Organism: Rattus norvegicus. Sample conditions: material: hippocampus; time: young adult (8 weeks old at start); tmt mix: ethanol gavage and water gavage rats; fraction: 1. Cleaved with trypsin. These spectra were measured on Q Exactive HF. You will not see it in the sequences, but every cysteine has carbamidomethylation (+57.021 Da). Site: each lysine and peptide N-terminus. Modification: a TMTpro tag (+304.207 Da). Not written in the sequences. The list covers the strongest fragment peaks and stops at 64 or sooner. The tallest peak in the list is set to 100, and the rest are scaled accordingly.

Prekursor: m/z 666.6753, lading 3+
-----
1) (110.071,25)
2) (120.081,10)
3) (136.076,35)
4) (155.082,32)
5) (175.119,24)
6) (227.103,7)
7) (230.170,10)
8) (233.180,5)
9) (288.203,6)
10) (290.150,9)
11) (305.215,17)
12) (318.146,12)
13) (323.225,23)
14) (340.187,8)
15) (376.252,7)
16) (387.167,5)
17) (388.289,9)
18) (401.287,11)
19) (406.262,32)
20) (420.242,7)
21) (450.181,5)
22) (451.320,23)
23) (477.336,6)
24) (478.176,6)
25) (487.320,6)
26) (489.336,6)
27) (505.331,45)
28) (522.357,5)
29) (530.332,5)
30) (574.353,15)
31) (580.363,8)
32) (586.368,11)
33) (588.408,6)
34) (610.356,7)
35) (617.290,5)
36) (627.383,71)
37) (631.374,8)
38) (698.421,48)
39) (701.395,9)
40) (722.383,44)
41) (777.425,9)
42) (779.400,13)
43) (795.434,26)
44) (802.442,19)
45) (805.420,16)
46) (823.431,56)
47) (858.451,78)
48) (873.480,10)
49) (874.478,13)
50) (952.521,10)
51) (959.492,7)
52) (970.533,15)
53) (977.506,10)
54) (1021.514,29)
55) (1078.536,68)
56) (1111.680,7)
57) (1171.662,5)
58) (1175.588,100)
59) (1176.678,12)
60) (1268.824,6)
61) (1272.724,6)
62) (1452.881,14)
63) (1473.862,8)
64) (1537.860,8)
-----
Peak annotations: 175.119: y(1) +R, 288.203: y(2) +L, 401.287: y(3) +I, 530.332: y(4) +E, 627.383: y(5) +P, 698.421: y(6) +A, 858.451: y(7) +C, 1021.514: y(8) +Y, 1078.536: y(9) +G, 1175.588: y(10) +P, 406.262: b(1) +T, 505.331: b(2) +V, 722.383: b(4) +CG, 823.431: b(5) +T, 977.506: b(7) +PG, 610.356: y(5)-NH3, 487.320: b(2)-H2O, 805.420: b(5)-H2O, 959.492: b(7)-H2O, 477.336: a(2), 795.434: a(5), 155.082: internal PG, 227.103: internal PE, 318.146: internal PGY, 340.187: internal PEI, 478.176: internal PGYC, 136.076: immonium Y, 305.215: intact tag
Top hit: TVCGTPGYCAPEILR
Confidence: 0.99
Calculated mass: 1997.0035 Da | Precursor mass error: +0.3 ppm | Explained intensity: 69% | Bonds covered: 13 of 14 | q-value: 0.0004 | Protein's organism: Rattus norvegicus | Neutral mass: 1997.004 Da